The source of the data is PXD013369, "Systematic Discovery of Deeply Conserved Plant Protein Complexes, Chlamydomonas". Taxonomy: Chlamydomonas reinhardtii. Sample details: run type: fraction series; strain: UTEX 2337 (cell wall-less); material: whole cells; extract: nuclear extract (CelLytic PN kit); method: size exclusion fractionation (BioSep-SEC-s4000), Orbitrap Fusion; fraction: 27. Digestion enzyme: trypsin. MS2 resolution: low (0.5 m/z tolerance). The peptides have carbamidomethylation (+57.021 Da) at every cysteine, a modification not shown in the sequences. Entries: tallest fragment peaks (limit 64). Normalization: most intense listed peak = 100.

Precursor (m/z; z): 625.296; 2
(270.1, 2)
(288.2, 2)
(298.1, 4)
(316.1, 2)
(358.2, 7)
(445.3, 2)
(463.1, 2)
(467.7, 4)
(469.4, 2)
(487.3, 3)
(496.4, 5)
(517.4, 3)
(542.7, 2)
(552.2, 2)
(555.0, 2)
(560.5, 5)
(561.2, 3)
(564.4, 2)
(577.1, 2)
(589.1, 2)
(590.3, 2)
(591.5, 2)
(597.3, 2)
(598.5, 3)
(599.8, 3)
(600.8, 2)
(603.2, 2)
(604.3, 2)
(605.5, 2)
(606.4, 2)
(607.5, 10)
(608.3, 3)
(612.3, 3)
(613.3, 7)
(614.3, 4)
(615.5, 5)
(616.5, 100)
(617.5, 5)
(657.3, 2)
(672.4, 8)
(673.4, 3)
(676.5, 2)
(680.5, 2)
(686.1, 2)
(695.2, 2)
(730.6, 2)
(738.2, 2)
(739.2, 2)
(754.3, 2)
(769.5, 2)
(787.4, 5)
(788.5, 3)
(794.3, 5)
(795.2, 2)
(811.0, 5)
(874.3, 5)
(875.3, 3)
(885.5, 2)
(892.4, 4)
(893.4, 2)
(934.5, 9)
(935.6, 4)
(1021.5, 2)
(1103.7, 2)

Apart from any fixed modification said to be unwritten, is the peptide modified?
No, nothing to report.

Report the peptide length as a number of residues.
Residues: 10.

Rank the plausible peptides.
EWFDGKEPNK
ID confidence: 0.99

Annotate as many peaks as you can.
358.2 -> y3; 487.3 -> y4; 672.4 -> y6; 787.4 -> y7; 934.5 -> y8; 467.7 -> y8^2; 316.1 -> b2; 892.4 -> b7; 298.1 -> b2-H2O; 874.3 -> b7-H2O; 288.2 -> a2; 616.5 -> precursor-H2O^2; 673.4 -> y6+i; 788.5 -> y7+i; 893.4 -> b7+i; 935.6 -> y8+i